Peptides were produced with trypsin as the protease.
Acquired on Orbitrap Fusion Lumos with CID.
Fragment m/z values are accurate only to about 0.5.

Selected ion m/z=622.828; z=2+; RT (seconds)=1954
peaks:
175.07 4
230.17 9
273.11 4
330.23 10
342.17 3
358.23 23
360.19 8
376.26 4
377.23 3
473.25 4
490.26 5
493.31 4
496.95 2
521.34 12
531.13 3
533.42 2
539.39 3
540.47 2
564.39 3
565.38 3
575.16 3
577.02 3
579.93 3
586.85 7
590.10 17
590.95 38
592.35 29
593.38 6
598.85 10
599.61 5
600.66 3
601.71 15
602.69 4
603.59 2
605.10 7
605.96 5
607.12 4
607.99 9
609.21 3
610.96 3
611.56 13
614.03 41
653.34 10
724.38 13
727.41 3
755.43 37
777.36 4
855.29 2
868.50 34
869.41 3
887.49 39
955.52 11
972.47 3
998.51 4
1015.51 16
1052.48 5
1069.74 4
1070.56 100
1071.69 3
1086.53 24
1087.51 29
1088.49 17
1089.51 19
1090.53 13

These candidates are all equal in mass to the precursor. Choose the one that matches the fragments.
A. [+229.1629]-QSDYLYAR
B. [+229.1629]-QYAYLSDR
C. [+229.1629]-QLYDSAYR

Candidate B. The b and y ions that match come to 4 for A, 13 for B and 5 for C.

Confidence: 99%
Identified fragments:
175.07 y_1
377.23 y_3
490.26 y_4
653.34 y_5
724.38 y_6
887.49 y_7
358.23 b_1
521.34 b_2
592.35 b_3
755.43 b_4
868.50 b_5
955.52 b_6
1070.56 b_7
273.11 y_2-NH3
360.19 y_3-NH3
473.25 y_4-NH3
1052.48 b_7-H2O
330.23 a_1
493.31 a_2
564.39 a_3
727.41 a_4
614.03 prec-H2O(2+)
593.38 b_3 iso1
1071.69 b_7 iso1